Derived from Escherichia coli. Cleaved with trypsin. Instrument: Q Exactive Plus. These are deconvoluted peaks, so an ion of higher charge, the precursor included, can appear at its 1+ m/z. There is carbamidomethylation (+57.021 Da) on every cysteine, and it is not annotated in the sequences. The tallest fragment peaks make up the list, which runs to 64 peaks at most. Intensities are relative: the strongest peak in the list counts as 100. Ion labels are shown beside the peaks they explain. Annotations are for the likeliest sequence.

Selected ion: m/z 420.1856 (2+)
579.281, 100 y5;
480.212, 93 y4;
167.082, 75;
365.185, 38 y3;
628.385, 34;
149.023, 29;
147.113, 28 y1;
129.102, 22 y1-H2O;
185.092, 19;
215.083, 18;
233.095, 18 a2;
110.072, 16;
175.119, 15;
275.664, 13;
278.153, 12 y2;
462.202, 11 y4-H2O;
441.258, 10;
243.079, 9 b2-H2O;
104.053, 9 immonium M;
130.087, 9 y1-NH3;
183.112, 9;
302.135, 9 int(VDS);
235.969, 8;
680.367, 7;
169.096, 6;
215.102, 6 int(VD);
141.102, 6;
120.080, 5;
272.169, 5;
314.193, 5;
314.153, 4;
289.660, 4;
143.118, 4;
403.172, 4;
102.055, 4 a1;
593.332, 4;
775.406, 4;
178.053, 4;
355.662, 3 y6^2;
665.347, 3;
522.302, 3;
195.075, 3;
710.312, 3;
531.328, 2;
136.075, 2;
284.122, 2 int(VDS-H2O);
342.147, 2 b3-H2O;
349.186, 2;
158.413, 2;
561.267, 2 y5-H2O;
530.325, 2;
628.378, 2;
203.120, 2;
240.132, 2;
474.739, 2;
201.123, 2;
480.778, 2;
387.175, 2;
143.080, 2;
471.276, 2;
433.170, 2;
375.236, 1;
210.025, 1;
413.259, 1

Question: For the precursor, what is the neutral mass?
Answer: The value is 838.357 Da, the product of (m/z − 1.00728) and 2.

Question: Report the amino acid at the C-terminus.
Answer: K (lysine).

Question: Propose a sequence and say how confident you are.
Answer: EMVDSMK [high, 99%]

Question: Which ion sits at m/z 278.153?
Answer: m/z 278.153: y2, the last 2 residues (MK), charge 1+.

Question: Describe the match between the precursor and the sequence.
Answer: The error is +0.2 ppm, given a calculated m/z of 420.1855.

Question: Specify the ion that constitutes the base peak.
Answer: The ion y5 gives the peak at m/z 579.281; it corresponds to the last 5 residues (VDSMK), charge 1+.